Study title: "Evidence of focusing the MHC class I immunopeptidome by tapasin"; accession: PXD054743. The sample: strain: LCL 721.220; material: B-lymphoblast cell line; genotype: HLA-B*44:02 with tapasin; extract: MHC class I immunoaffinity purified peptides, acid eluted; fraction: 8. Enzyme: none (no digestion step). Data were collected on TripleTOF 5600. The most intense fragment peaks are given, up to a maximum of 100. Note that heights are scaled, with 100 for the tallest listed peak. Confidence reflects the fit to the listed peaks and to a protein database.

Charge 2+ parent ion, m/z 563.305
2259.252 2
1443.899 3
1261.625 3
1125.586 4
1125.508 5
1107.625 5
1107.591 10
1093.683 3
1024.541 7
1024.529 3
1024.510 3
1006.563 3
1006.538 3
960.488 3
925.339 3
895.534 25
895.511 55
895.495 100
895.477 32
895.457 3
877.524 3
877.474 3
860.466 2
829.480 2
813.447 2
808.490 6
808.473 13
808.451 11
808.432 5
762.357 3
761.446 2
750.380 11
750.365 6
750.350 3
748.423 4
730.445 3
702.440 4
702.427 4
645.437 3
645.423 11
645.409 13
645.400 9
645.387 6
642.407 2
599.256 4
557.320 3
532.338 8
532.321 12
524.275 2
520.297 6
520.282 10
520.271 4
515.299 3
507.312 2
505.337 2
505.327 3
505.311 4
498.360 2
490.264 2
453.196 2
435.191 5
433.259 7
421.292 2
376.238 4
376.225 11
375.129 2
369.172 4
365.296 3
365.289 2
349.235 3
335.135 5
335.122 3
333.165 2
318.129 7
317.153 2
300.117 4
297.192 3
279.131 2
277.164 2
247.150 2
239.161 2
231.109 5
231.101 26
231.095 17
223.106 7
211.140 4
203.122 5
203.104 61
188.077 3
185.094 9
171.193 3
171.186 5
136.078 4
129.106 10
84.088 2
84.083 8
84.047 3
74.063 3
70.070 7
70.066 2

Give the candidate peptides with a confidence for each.
TESYLRPLF, 99%

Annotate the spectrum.
70.066 Imm-P | 136.078 Imm-Y | 203.104 a2 | 231.095 b2 | 300.117 b3-H2O | 318.129 b3 | 376.225 y3 | 433.259 int(YLR) | 515.299 y4-NH3 | 532.321 y4 | 645.409 y5 | 750.380 b6 | 808.473 y6 | 895.511 y7 | 1006.538 y8-H2O | 1024.541 y8

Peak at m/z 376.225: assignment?
It is y3 at m/z 376.225: the last 3 residues (PLF), charge 1+.

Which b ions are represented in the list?
b2, b3 and b6.

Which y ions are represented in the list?
y3, y4, y5, y6, y7 and y8.

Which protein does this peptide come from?
Pre-mRNA-splicing factor 18 (PRPF18, Q99633), residues 226 to 234.